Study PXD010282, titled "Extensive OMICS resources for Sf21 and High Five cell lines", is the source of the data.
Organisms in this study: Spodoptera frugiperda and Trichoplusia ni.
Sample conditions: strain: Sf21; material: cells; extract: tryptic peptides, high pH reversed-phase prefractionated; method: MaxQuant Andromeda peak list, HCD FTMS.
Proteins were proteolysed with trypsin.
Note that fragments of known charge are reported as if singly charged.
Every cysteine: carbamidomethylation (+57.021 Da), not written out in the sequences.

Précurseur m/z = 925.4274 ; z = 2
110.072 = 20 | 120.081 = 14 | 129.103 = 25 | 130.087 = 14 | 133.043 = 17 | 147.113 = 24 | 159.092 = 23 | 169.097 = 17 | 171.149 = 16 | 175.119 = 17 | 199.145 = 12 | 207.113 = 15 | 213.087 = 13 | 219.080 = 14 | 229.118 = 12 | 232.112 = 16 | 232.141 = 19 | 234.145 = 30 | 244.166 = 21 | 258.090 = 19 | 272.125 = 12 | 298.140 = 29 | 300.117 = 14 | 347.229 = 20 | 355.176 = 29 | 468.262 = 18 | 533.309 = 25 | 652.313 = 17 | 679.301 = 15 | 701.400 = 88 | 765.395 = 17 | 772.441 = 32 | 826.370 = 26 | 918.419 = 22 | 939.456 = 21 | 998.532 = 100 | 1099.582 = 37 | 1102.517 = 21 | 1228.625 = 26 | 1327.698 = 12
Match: MSGSCVETPEAPAWLSK (very strong)
Molecular formula: C79H124N20O27S2
Precursor mass error: +0.9 ppm
Share of listed intensity explained: 67%
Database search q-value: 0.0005
Residues whose order the peaks leave open: M1-S2, G3-C5, P9-E10, P12-A13
Explained peaks:
y1-H2O 129.103
y1-NH3 130.087
imm C(cam) 133.043
y1 147.113
imm W 159.092
internal AP 169.097
b2 219.080
internal VE 229.118
y2 234.145
b3-H2O 258.090
internal PEA 298.140
y3 347.229
internal PAW 355.176
internal PAWL 468.262
y4 533.309
internal PEAPAW 652.313
y6 701.400
y7 772.441
y9 998.532
y10 1099.582
y11 1228.625
y12 1327.698